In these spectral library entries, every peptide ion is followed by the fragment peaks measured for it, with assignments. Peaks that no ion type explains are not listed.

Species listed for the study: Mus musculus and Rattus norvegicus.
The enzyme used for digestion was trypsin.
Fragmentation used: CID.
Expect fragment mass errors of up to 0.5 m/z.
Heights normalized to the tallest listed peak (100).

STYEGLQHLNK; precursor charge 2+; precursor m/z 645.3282
261.06=12 y2
334.15=11 b3-H2O
374.25=12 y3
405.24=6 y7 2+
481.19=6 b4
493.31=9 y4-H2O
511.20=34 y4
551.24=68 y9 2+
752.47=21 y6
761.43=5 b7-H2O
792.46=16 y7-NH3
809.48=100 y7
810.53=5 y7 isotope
916.44=8 b8
938.53=46 y8
1029.55=28 b9
1101.64=24 y9
1143.61=16 b10
1144.59=8 b10 isotope
P(correct): 99%

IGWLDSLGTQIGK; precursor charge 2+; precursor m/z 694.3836
204.09=3 y2
317.25=6 y3
357.14=22 b3
428.31=4 y4-NH3
442.25=10 a4
445.30=5 y4
470.26=11 b4
546.26=15 y5
557.30=4 a5
567.30=3 b5-H2O
585.27=21 b5
600.54=14 y11-H2O 2+
603.33=77 y6
604.14=4 y6 isotope
609.30=18 y11 2+
698.37=3 y7-H2O
716.52=25 y7
757.41=3 a7
767.41=10 b7-H2O
785.40=19 b7
803.42=50 y8
842.50=7 b8
918.48=100 y9
919.60=4 y9 isotope
925.44=3 b9-H2O
943.47=3 b9
1013.51=6 y10-H2O
1031.54=42 y10
1053.59=6 b10-H2O
1071.54=5 b10
1166.55=10 b11-H2O
1184.63=21 b11
1241.65=3 b12
1274.73=8 y12
P(correct): 99%

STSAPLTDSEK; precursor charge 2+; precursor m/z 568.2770
189.03=4 b2
258.10=9 b3-H2O or y2-H2O
329.15=20 b4-H2O
347.17=4 b4
363.23=4 y3
395.20=28 y7 2+
465.25=51 y9-H2O 2+
478.27=6 y4
515.72=11 y10-H2O 2+
579.21=6 y5
692.35=5 y6
789.40=100 y7
860.45=16 y8 or b9
929.58=3 y9-H2O
947.47=37 y9
P(correct): 99%